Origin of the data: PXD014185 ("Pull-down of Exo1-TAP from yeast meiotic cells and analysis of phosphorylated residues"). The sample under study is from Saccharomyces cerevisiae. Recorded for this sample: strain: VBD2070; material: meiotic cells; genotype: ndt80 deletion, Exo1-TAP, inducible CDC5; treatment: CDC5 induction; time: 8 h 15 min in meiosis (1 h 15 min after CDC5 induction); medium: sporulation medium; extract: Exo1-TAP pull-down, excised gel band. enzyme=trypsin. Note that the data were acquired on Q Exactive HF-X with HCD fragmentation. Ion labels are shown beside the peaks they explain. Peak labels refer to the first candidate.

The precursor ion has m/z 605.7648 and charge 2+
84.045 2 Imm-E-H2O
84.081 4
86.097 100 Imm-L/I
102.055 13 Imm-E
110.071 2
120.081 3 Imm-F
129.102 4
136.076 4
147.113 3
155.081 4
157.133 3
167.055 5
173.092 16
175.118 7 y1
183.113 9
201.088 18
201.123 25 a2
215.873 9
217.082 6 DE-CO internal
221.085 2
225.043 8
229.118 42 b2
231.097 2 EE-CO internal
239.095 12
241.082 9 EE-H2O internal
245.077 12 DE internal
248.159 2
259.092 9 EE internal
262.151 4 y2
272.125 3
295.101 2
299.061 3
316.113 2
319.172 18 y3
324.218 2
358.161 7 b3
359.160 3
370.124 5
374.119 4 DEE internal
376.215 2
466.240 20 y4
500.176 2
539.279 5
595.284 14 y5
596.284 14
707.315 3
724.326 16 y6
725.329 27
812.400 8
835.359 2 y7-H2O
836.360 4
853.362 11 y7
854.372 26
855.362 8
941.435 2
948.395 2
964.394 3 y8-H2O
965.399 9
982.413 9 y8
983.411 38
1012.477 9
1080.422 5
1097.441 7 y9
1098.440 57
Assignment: IDEEEEFGSR
Reliability: firm, 99%
Other contenders: none
Monoisotopic mass: 1209.5150 Da
Precursor error: +0.1 ppm
Bond coverage: 9 of 9
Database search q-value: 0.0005
Source protein: DNA mismatch repair protein PMS1 (PMS1, P14242)
Protein positions: 757-766
Species: Saccharomyces cerevisiae